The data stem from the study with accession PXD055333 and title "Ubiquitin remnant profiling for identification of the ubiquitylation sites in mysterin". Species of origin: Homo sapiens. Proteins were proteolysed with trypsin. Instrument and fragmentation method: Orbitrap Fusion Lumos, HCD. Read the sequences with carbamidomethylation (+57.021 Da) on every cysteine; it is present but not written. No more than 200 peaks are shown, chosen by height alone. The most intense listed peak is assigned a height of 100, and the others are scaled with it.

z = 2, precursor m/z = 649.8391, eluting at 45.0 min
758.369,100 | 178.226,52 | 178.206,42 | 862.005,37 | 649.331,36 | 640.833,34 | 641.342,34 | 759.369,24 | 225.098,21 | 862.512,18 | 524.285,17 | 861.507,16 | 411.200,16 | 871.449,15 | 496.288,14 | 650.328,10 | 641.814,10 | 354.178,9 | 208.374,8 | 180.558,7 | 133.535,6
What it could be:
1. QGK(+114.04)IPDEELR: toss-up
Neutral mass: 1297.664 Da
Fragment ions: [(758.369, "y6"), (640.833, "prec-H2O^2+"), (759.369, "y6 isotope"), (524.285, "b4-NH3"), (411.200, "b3-NH3"), (871.449, "y7")]